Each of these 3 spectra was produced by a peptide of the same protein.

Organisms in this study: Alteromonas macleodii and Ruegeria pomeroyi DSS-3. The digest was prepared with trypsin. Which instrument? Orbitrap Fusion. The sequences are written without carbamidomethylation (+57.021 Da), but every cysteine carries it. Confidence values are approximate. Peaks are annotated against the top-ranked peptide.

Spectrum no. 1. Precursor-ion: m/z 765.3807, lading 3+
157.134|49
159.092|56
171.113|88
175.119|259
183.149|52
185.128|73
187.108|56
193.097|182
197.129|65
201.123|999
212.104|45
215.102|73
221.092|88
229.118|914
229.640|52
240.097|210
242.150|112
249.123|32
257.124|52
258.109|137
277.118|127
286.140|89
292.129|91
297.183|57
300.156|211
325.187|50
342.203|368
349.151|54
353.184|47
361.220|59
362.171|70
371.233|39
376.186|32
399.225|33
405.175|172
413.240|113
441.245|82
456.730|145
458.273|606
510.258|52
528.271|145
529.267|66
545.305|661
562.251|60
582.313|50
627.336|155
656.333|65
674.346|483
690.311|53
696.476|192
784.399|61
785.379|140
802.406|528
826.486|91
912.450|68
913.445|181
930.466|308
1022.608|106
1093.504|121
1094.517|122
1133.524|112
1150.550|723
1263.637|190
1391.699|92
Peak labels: 175.119 -> y1, 361.220 -> y3, 458.273 -> y4, 229.640 -> y4(2+), 545.305 -> y5, 674.346 -> y6, 802.406 -> y7, 930.466 -> y8, 1150.550 -> y10, 1263.637 -> y11, 1391.699 -> y12, 229.118 -> b2, 342.203 -> b3, 413.240 -> b4, 528.271 -> b5, 627.336 -> b6, 441.245 -> y4-NH3, 656.333 -> y6-H2O, 784.399 -> y7-H2O, 785.379 -> y7-NH3, 912.450 -> y8-H2O, 913.445 -> y8-NH3, 456.730 -> y8-H2O(2+), 1133.524 -> y10-NH3, 510.258 -> b5-H2O, 201.123 -> a2, 157.134 -> int LA-CO, 171.113 -> int IG, 185.128 -> int LA, 187.108 -> int SV, 193.097 -> int GY-CO, 215.102 -> int DV, 221.092 -> int GY, 240.097 -> int EQ-H2O, 242.150 -> int QI, 249.123 -> int FE-CO, 257.124 -> int QQ, 258.109 -> int EQ, 277.118 -> int FE, 286.140 -> int ADV, 292.129 -> int YQ, 300.156 -> int LAD, 349.151 -> int GYQ, 362.171 -> int DVF, 376.186 -> int VFE, 399.225 -> int LADV, 405.175 -> int FEQ
Proposed peptides:
  DLLADVFEQIGYQQESPSVR 99%

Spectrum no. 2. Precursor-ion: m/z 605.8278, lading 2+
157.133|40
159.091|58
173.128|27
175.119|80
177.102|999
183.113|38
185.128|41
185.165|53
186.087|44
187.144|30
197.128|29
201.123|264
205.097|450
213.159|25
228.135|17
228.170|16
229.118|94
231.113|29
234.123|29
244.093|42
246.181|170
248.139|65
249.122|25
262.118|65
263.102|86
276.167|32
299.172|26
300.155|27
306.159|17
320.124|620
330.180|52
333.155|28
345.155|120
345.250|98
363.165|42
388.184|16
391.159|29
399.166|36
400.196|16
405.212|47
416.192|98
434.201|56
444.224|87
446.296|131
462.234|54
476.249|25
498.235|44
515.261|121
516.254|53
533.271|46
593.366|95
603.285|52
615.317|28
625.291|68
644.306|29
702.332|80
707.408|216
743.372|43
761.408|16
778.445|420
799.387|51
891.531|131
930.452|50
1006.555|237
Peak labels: 246.181 -> y2, 345.250 -> y3, 446.296 -> y4, 593.366 -> y5, 707.408 -> y6, 778.445 -> y7, 891.531 -> y8, 1006.555 -> y9, 205.097 -> b2, 320.124 -> b3, 228.170 -> y2-H2O, 177.102 -> a2, 157.133 -> int LA-CO, 173.128 -> int TV-CO, 183.113 -> int TV-H2O, 185.128 -> int LA, 186.087 -> int AN, 201.123 -> int TV, 229.118 -> int DL, 231.113 -> int FT-H2O, 234.123 -> int NF-CO, 249.122 -> int FT, 262.118 -> int NF, 263.102 -> int FD, 299.172 -> int LAN, 300.155 -> int DLA, 333.155 -> int ANF, 345.155 -> int NFT-H2O, 363.165 -> int NFT, 434.201 -> int ANFT, 462.234 -> int NFTV
Proposed peptides:
  GFDLANFTVVK 99%

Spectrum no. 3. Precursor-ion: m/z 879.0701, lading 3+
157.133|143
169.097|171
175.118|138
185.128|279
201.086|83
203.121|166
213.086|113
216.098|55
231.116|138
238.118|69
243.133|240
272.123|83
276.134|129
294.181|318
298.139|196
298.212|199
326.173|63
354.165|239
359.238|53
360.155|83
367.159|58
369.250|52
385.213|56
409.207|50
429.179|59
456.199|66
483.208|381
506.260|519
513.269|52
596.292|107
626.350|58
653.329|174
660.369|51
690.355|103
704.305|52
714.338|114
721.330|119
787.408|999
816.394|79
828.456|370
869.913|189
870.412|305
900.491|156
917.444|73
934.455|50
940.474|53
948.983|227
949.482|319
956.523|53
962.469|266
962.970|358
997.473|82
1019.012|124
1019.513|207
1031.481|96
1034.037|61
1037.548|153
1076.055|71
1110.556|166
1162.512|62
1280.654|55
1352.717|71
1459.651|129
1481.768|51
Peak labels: 294.181 -> y2, 409.207 -> y3, 506.260 -> y4, 653.329 -> y5, 816.394 -> y6, 917.444 -> y7, 1031.481 -> y8, 1162.512 -> y9, 1459.651 -> y12, 231.116 -> b2, 721.330 -> b6, 704.305 -> b6-NH3, 203.121 -> a2, 298.139 -> int EAP, 360.155 -> int FPD, 429.179 -> int PAEM
Proposed peptides:
  MVFQNTPGTEAPAEMNTYFPDFK 90%
Probable co-eluting peptide: ALLAEAGLPNGFETTLHLPPPSYAR, charge 3, m/z 879.13; its peaks: 175.118 -> y1, 185.128 -> b2, 298.212 -> b3, 369.250 -> b4, 626.350 -> b7, 690.355 -> y6, 787.408 -> y7, 900.491 -> y8, 1037.548 -> y9, 1481.768 -> y13

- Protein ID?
  Metallo-beta-lactamase family protein (SPO3036, Q5LP16, Ruegeria pomeroyi).

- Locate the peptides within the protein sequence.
  GFDLANFTVVK (130-140), MVFQNTPGTEAPAEMNTYFPDFK (282-304), DLLADVFEQIGYQQESPSVR (498-517).

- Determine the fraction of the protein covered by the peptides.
  54 of its 686 residues (8%).